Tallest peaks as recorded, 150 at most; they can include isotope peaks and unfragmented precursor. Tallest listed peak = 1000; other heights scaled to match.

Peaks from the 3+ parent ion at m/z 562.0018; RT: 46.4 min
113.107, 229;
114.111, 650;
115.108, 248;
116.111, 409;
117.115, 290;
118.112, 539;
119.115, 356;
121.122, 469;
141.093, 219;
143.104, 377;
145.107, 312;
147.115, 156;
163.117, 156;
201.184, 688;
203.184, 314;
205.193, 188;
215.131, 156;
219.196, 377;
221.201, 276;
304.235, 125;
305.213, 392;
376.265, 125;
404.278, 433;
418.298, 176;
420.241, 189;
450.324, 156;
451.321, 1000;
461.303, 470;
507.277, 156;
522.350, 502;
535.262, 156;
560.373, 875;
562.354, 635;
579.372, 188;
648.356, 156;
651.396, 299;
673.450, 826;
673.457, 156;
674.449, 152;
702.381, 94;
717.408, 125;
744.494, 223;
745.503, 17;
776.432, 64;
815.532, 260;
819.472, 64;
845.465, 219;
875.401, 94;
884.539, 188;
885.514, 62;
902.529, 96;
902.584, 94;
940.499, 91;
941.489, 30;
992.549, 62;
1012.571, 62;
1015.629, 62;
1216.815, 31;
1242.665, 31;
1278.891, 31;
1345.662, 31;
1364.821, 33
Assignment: [+304.2054]-VGVLAASMEAK[+304.2054] (confidence 0.99)
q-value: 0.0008
Protein: LIM domain and actin-binding protein 1 (LIMA1, Q9UHB6)
Position in protein: 501-511
Organism: Homo sapiens
Measured neutral mass: 1682.984 Da
Interpreted peaks:
- 113.107: tag reporter
- 114.111: tag reporter
- 115.108: tag reporter
- 116.111: tag reporter
- 117.115: tag reporter
- 118.112: tag reporter
- 119.115: tag reporter
- 121.122: tag reporter
- 305.213: intact tag
- 404.278: b1
- 451.321: y1
- 461.303: b2
- 522.350: y2
- 560.373: b3
- 651.396: y3
- 673.457: b4
- 744.494: b5
- 745.503: b5+i
- 815.532: b6
- 884.539: b7-18
- 940.499: y6

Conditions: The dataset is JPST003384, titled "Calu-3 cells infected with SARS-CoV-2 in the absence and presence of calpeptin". Origin (species): Homo sapiens. Recorded for this sample: strain: Calu-3; material: cells. Cleavage enzyme: trypsin. These spectra were measured on TripleTOF 5600.